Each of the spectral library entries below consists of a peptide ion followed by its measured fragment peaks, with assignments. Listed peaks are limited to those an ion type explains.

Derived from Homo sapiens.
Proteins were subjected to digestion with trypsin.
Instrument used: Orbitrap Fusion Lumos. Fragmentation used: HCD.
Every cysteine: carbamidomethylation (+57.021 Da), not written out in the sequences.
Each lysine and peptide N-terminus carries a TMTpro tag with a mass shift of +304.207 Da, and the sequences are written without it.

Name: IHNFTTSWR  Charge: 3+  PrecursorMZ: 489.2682
110.07|646 [Imm-H] 120.08|93 [Imm-F] 158.09|46 [y1-NH3] 159.09|105 [Imm-W] 175.12|148 [y1]
252.11|64 [internal HN] 274.12|41 [internal SW] 278.18|371 [b2++] 305.21|130 [whole tag] 335.20|383 [b3++]
344.17|94 [y2-NH3] 361.20|44 [y2] 390.30|250 [a1] 408.74|41 [b4++] 418.30|1000 [b1]
431.20|51 [y3-NH3] 448.23|108 [y3] 516.24|43 [y8-NH3++] 524.75|36 [y8++] 527.36|53 [a2]
549.28|300 [y4] 555.36|211 [b2] 650.32|411 [y5] 779.38|36 [y6-H2O] 797.39|306 [y6]
894.41|80 [y7-NH3] 911.43|256 [y7] 1048.49|58 [y8]
Reliability: 0.99

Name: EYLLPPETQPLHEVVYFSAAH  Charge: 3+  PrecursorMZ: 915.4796
110.07|315 [Imm-H] 156.08|541 [y1] 209.10|48 [y2-H2O] 227.11|175 [y2] 298.15|53 [y3]
324.16|78 [internal PPE] 385.18|86 [y4] 425.20|65 [internal PPET] 434.26|137 [b1] 477.24|47 [internal PLHE]
532.25|58 [y5] 553.26|138 [internal PPETQ] 576.31|51 [internal PLHEV] 580.28|57 [y10++] 597.32|220 [b2]
675.38|59 [internal PLHEVV] 682.41|61 [a3] 695.31|76 [y6] 710.40|606 [b3] 794.38|57 [y7]
795.49|71 [a4] 823.49|1000 [b4] 893.45|65 [y8] 926.49|96 [b13++] 926.99|139 [b13++ M+1]
976.03|90 [b14++] 1022.49|66 [y9] 1025.56|73 [b15++] 1026.06|111 [b15++ M+1] 1159.55|47 [y10]
1215.63|52 [b18-NH3++] 1369.69|61 [y12]
Reliability: 0.99

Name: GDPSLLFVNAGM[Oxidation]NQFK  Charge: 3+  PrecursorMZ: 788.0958
120.08|342 [Imm-F] 186.09|43 [internal NA] 243.11|51 [internal NQ] 305.21|59 [whole tag] 390.14|73 [internal M[Oxidation]NQ]
451.32|590 [y1] 477.26|557 [b2] 598.39|614 [y2] 643.34|323 [b4-H2O] 661.35|316 [b4]
709.42|86 [y3-NH3] 726.45|148 [y3] 746.44|112 [a5] 756.42|77 [b5-H2O] 774.43|1000 [b5]
823.46|50 [y4-NH3] 840.49|188 [y4] 859.52|64 [a6] 887.52|697 [b6] 980.55|161 [y6-CH4SO]
1006.59|48 [a7] 1034.58|316 [b7] 1044.55|110 [y6] 1051.59|67 [y7-CH4SO] 1115.58|54 [y7]
1133.65|129 [b8] 1165.63|95 [y8-CH4SO] 1229.63|60 [y8] 1247.69|72 [b9] 1248.70|79 [b9 M+1]
Reliability: 0.99

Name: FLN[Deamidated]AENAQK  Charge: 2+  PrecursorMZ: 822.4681
305.21|207 [whole tag] 424.29|175 [a1] 451.32|377 [y1] 452.28|671 [b1] 537.37|84 [a2]
565.37|467 [b2] 579.38|243 [y2] 650.42|216 [y3] 680.39|1000 [b3] 751.43|162 [b4]
764.46|237 [y4] 813.46|96 [parent-H2O++] 813.95|143 [parent-NH3++] 880.47|154 [b5] 893.50|186 [y5]
964.54|956 [y6] 994.52|193 [b6] 1062.54|68 [y7-NH3] 1065.55|162 [b7] 1079.56|574 [y7]
1192.65|281 [y8] 1193.61|174 [b8]
Reliability: 0.99